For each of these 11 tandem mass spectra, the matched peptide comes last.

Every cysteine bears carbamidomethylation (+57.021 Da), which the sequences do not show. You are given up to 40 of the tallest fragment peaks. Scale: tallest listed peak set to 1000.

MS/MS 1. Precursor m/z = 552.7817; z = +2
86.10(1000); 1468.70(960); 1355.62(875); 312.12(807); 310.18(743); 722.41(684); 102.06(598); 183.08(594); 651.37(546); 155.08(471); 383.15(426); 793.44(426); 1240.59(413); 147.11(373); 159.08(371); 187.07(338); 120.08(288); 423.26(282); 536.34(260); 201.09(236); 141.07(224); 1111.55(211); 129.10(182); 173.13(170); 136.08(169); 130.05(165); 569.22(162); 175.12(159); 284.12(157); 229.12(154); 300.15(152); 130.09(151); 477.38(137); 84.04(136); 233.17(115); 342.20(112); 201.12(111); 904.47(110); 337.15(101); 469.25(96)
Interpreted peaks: y1 at 147.11, y2 at 310.18, y3 at 423.26, y4 at 536.34, y5 at 651.37, y6 at 722.41, y7 at 793.44, b2 at 183.08, b3 at 312.12, b4 at 383.15, b6 at 569.22, y1-H2O at 129.10, y1-NH3 at 130.09, y8-H2O at 904.47, a1 at 84.04, a2 at 155.08, a3 at 284.12, internal AD-CO at 159.08, internal AD at 187.07, internal AE at 201.09, internal DL-CO at 201.12, internal DL at 229.12, internal ADL at 300.15, internal DLL at 342.20, Imm-L/I at 86.10, Imm-E at 102.06, Imm-Y at 136.08
Proposed peptide: (-17.03)-QAEAADLLYK [almost certain]
Chemical formula: C50H77N11O17 | Mass error: -0.9 ppm | Observed mass: 1103.549 Da | Residues whose order the peaks leave open: Q1-A2

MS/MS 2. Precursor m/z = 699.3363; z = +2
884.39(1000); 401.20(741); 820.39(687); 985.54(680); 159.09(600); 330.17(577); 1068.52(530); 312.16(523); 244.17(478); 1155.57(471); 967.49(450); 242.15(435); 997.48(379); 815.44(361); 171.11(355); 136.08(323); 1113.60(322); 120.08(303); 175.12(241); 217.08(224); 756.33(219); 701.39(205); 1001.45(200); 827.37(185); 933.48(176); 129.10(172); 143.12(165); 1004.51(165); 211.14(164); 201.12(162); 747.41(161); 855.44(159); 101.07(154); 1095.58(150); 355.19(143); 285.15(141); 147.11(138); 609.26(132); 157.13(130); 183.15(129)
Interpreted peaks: y1 at 175.12, y5 at 609.26, y6 at 756.33, y7 at 827.37, y8 at 884.39, y9 at 997.48, y10 at 1068.52, b2 at 217.08, b3 at 330.17, b4 at 401.20, y8-CH4SO at 820.39, y9-CH4SO at 933.48, y10-CH4SO at 1004.51, b3-H2O at 312.16, internal AIG at 242.15, Imm-F at 120.08
Proposed peptide: DTIAIGAFSAM(+15.99)ER [almost certain]
Chemical formula: C59H96N16O21S | Mass error: -5.4 ppm | Observed mass: 1396.658 Da | Residues whose order the peaks leave open: D1-T2, S9-E12

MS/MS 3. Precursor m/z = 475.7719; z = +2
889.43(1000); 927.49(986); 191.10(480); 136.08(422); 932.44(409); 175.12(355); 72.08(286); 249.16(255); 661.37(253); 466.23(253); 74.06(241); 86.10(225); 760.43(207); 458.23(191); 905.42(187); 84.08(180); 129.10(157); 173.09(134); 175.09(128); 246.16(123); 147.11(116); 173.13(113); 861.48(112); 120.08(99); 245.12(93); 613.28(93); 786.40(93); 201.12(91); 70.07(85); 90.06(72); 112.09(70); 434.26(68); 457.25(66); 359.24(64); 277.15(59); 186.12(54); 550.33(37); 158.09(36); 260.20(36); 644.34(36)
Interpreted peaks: y1 at 90.06, y2 at 191.10, b6 at 661.37, b7 at 760.43, b8 at 861.48, y2-H2O at 173.09, b6-NH3 at 644.34, Imm-V at 72.08, Imm-T at 74.06, Imm-K-NH3 at 84.08, Imm-L/I at 86.10, Imm-F at 120.08
Proposed peptide: KSLFGQVTA [highly likely]
Chemical formula: C43H71N11O13 | Mass error: +6.3 ppm | Observed mass: 949.529 Da | Residues whose order the peaks leave open: K1-Q6

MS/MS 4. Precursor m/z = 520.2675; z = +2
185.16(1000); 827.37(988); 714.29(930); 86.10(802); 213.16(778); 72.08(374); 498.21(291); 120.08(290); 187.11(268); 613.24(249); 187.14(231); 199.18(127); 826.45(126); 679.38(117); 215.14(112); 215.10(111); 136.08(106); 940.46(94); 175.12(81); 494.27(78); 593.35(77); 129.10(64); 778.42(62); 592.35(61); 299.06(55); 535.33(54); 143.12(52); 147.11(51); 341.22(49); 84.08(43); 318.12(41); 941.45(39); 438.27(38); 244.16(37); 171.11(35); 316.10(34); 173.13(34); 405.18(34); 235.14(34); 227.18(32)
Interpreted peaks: y1 at 175.12, y3 at 498.21, y4 at 613.24, y5 at 714.29, y6 at 827.37, y7 at 940.46, b2 at 213.16, y2-NH3 at 318.12, y6-H2O++ at 405.18, a2 at 185.16, internal IT-CO at 187.14, internal LI-CO at 199.18, internal IT at 215.14, internal LI at 227.18, Imm-V at 72.08, Imm-L/I at 86.10, Imm-Y at 136.08
Proposed peptide: VLITDYCR [almost certain]
Chemical formula: C45H74N12O14S | Mass error: +3.5 ppm | Observed mass: 1038.520 Da | Residues whose order the peaks leave open: Y6-C7

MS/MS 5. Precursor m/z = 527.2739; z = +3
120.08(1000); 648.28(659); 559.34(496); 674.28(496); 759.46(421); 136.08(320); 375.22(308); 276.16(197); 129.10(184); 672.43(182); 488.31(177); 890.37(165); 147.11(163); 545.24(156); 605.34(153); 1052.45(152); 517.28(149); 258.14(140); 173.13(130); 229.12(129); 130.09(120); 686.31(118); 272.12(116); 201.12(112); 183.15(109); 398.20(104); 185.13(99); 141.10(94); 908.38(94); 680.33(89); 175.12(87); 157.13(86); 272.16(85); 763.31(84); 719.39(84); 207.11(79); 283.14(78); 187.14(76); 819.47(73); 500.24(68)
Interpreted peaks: y1 at 147.11, y2 at 276.16, y3 at 375.22, y4 at 488.31, y5 at 559.34, y6 at 672.43, y7 at 759.46, b5 at 398.20, b6 at 545.24, b7 at 674.28, b9 at 908.38, y1-H2O at 129.10, y1-NH3 at 130.09, y2-H2O at 258.14, b9-H2O at 890.37, a2 at 141.10, internal LA-CO at 157.13, internal SL-CO at 173.13, internal LA at 185.13, internal SL at 201.12, internal VE at 229.12, internal SLA at 272.16, Imm-F at 120.08
Proposed peptide: APGTAM(+15.99)EFSLAIVEK [almost certain]
Chemical formula: C70H114N16O23S | Mass error: +2.2 ppm | Observed mass: 1578.800 Da | Residues whose order the peaks leave open: A1-A5

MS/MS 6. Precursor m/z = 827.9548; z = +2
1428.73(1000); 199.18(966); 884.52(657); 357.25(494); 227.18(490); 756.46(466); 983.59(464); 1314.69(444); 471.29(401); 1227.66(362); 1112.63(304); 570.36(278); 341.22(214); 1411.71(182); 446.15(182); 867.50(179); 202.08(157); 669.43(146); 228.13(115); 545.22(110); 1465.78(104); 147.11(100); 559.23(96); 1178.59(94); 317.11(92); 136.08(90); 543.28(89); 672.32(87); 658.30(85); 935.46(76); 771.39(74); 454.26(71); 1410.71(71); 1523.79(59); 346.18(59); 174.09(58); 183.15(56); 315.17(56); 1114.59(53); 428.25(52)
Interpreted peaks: y1 at 147.11, y3 at 357.25, y4 at 471.29, y5 at 570.36, y6 at 669.43, y7 at 756.46, y8 at 884.52, y9 at 983.59, y10 at 1112.63, y11 at 1227.66, y12 at 1314.69, y13 at 1428.73, b2 at 227.18, b3 at 341.22, b4 at 428.25, b5 at 543.28, b6 at 672.32, b7 at 771.39, y4-NH3 at 454.26, y8-NH3 at 867.50, y13-H2O at 1410.71, y13-NH3 at 1411.71, a2 at 199.18, internal NS-CO at 174.09, internal NS at 202.08, internal IN at 228.13, internal INS at 315.17, internal NSD at 317.11, internal NSDE at 446.15
Proposed peptide: IINSDEVQSVVNPIK [almost certain]
Chemical formula: C72H123N19O25 | Mass error: +0.8 ppm | Observed mass: 1653.895 Da | Residues whose order the peaks leave open: P13-I14

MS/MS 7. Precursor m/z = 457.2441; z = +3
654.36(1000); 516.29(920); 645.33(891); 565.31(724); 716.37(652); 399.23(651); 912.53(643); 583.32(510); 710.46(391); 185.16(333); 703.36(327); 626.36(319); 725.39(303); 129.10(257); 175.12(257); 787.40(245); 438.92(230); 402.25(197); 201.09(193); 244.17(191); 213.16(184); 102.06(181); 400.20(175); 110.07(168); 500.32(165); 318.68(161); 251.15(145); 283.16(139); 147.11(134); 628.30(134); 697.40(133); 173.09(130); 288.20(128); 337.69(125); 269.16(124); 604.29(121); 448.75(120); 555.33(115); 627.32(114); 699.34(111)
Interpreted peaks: y1 at 175.12, y2 at 288.20, y3 at 402.25, y4 at 516.29, y5 at 645.33, y6 at 716.37, y7 at 787.40, b3 at 399.23, b5 at 583.32, b6 at 654.36, b7 at 725.39, y5-H2O at 627.32, y5-NH3 at 628.30, y6-NH3 at 699.34, b5-H2O at 565.31, b5-H2O++ at 283.16, b6-H2O++ at 318.68, a5 at 555.33, a6 at 626.36, a7 at 697.40, internal AE-CO at 173.09, internal AE at 201.09, Imm-E at 102.06
Proposed peptide: RLEPSAAENNLR [almost certain]
Chemical formula: C56H96N20O20 | Mass error: -0.4 ppm | From protein: Polyadenylation and cleavage factor homolog 4 (PCFS4, Q0WPF2) | Taxon: Arabidopsis thaliana | Observed mass: 1368.710 Da | Residues whose order the peaks leave open: R1-E3, P4-S5

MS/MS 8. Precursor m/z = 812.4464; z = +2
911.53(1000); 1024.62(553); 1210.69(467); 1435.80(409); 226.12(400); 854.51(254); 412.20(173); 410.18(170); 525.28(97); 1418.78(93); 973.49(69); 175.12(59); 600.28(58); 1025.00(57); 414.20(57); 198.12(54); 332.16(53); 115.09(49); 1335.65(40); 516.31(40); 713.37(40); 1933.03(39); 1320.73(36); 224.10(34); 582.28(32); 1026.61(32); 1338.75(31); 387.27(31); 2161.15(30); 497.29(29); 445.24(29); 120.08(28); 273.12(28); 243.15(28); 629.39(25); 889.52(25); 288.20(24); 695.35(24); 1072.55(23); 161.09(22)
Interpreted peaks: y1 at 175.12, y2 at 288.20, y3 at 387.27, y4 at 516.31, y5 at 629.39, y7 at 854.51, y8 at 911.53, y9 at 1024.62, y10 at 1210.69, y11 at 1338.75, y12 at 1435.80, b4 at 414.20, b5 at 600.28, b6 at 713.37, y11-H2O at 1320.73, y12-NH3 at 1418.78, b6-H2O at 695.35, a2 at 161.09, internal PQ-CO at 198.12, internal PQ at 226.12, internal PQW at 412.20, internal PQWL at 525.28
Proposed peptide: TSPQWLGPQIEVIR [almost certain]
Chemical formula: C74H118N20O21 | Mass error: +0.1 ppm | Observed mass: 1622.878 Da | Residues whose order the peaks leave open: T1-S2, P8-Q9

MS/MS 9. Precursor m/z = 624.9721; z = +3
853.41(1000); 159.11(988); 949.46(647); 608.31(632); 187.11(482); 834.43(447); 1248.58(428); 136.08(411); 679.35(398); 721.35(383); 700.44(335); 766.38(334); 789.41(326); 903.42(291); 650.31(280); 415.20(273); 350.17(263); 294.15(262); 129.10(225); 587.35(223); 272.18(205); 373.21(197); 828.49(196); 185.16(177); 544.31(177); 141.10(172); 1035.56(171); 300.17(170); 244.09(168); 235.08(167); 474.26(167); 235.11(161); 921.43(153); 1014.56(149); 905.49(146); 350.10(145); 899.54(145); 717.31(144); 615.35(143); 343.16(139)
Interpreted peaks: y2 at 294.15, y6 at 608.31, y7 at 679.35, y8 at 766.38, y9 at 853.41, b2 at 187.11, b3 at 350.17, b9 at 921.43, y1-H2O at 129.10, y6-CH4SO at 544.31, y9-CH4SO at 789.41, b9-H2O at 903.42, b13-NH3 at 1248.58, a2 at 159.11, internal YA at 235.11, internal AAAE at 343.16, Imm-Y at 136.08
Proposed peptide: SVYAAAEQTVSSAGSAVM(+15.99)K [highly likely]
Chemical formula: C78H129N21O30S | Mass error: +0.5 ppm | Observed mass: 1871.894 Da | Residues whose order the peaks leave open: S1-V2, A4-T9, G14-V17, M18-K19

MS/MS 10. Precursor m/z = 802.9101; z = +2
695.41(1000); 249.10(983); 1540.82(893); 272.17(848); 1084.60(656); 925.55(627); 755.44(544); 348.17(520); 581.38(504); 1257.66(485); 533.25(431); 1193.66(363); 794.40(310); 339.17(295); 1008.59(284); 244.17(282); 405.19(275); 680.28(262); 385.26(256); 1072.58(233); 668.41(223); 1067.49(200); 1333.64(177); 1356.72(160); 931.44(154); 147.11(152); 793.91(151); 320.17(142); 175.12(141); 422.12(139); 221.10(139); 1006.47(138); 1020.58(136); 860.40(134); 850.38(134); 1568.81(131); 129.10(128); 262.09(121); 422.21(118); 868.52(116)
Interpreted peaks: y1 at 175.12, y2 at 272.17, y3 at 385.26, y5 at 581.38, y6 at 668.41, y7 at 755.44, y8 at 868.52, y9 at 925.55, y10 at 1072.58, y12 at 1257.66, y13 at 1356.72, b2 at 249.10, b3 at 348.17, b4 at 405.19, b5 at 533.25, b6 at 680.28, b8 at 850.38, b13 at 1333.64, y10-CH4SO at 1008.59, y12-CH4SO at 1193.66, a2 at 221.10, a3 at 320.17, parent-H2O++ at 793.91, parent-NH3++ at 794.40, internal HVGQ at 422.21
Proposed peptide: (-17.03)-QHVGQM(+15.99)GLSSPVLPR [almost certain]
Chemical formula: C69H113N21O21S | Mass error: -5.2 ppm | Observed mass: 1603.806 Da | Residues whose order the peaks leave open: Q1-H2, P11-V12

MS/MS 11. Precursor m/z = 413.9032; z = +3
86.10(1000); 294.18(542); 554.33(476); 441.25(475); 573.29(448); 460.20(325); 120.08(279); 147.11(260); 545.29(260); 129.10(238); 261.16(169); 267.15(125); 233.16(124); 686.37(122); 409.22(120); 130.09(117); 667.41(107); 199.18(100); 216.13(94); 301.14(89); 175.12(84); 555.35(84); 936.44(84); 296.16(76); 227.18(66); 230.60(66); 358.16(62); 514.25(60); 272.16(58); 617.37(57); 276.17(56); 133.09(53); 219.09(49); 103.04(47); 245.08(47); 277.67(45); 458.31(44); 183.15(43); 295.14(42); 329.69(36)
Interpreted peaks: y1 at 147.11, y2 at 294.18, y3 at 441.25, y4 at 554.33, y4++ at 277.67, y5 at 667.41, b2 at 216.13, b4 at 460.20, b4++ at 230.60, b5 at 573.29, b6 at 686.37, y1-H2O at 129.10, y1-NH3 at 130.09, y2-H2O at 276.17, a5 at 545.29, internal IL-CO at 199.18, internal IL at 227.18, internal LF-CO at 233.16, internal ED at 245.08, internal LF at 261.16, internal FF-CO at 267.15, internal FF at 295.14, internal EDI at 358.16, Imm-L/I at 86.10, Imm-F at 120.08
Proposed peptide: SKEDILLFFK [almost certain]
Chemical formula: C60H94N12O16 | Mass error: -2.7 ppm | Observed mass: 1238.688 Da | Residues whose order the peaks leave open: S1-K2, E3-D4

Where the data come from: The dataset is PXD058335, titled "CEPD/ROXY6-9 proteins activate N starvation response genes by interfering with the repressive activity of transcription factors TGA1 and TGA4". This one is from Arabidopsis thaliana. Peptides were produced with trypsin as the protease. The instrument used was Q Exactive HF. Fragment peaks have been charge-reduced to 1+ wherever their charge could be determined.